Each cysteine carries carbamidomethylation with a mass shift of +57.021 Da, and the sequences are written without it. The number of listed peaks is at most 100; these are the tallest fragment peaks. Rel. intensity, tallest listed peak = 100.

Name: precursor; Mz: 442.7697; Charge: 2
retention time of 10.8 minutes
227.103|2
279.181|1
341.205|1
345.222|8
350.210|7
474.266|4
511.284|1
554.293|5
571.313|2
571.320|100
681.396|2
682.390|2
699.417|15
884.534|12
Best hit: GKKPEIGR
Conf.: very strong
Other possibilities: n/a
PTMs: none
Chemical formula: C38H69N13O11
Error: +1.0 ppm
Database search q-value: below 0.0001
Protein match: DNA topoisomerase 4 subunit B (parE, O54479)
Position in protein: 620-627
Organism: Caulobacter vibrioides
Order not shown by the fragments: G1-K2, I6-R8
Fragment annotation:
* 345.222 = y3
* 474.266 = y4
* 571.320 = y5
* 699.417 = y6
* 350.210 = y6 2+
* 554.293 = y5-NH3
* 681.396 = y6-H2O
* 682.390 = y6-NH3
* 341.205 = y6-H2O 2+
* 884.534 = precursor
* 227.103 = internal-PE

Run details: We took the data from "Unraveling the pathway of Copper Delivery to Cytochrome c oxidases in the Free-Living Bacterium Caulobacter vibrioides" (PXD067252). The specimen is from Caulobacter vibrioides NA1000. Proteolysis: trypsin. The instrument in this experiment was timsTOF Pro.